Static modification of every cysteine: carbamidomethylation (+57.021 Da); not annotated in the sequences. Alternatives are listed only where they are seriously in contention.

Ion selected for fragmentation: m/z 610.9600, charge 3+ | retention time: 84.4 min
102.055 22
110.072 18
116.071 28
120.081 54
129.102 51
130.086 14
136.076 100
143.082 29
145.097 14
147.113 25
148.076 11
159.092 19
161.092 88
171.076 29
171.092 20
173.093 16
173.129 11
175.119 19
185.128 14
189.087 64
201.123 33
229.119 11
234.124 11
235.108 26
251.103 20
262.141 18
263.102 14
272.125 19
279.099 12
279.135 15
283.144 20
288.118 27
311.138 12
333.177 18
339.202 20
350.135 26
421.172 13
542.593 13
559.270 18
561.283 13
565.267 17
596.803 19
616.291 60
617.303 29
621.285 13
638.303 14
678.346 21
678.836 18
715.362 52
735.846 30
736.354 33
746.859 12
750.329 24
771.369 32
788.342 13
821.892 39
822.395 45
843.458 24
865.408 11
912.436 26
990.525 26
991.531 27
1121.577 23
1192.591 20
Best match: TSTADYAMFKVGPEADK
Reliability: confident
PTMs: none
Explained intensity: 70%
Protein's organism: Homo sapiens
Precursor neutral mass: 1829.858 Da
Order not shown by the fragments: P13-E14
Ions assigned:
147.11  y1
262.14  y2
333.18  y3
559.27  y5
616.29  y6
715.36  y7
843.46  y8
990.53  y9
1121.58  y10
561.28  y10(2+)
1192.59  y11
596.80  y11(2+)
678.35  y12(2+)
735.85  y13(2+)
771.37  y14(2+)
821.89  y15(2+)
865.41  y16(2+)
189.09  b2
129.10  y1-H2O
130.09  y1-NH3
171.08  b2-H2O
272.13  b3-H2O
161.09  a2
145.10  internal TA-CO
173.09  internal TA
235.11  internal YA
251.10  internal DY-CO
279.10  internal DY
288.12  internal TAD
350.14  internal ADY
421.17  internal ADYA
102.06  immonium E
120.08  immonium F
136.08  immonium Y
736.35  y13(2+) isotope
822.40  y15(2+) isotope
991.53  y9 isotope

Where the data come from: The origin of the sample is Homo sapiens. Conditions of this sample: material: formalin-fixed paraffin-embedded tumor tissue; clinical group: diffuse large B-cell lymphoma; mixed: patient tumor and super-SILAC cell line standard; extract: tryptic peptides, strong anion exchange fractionation. The proteins underwent trypsin digestion. Fragmented using HCD.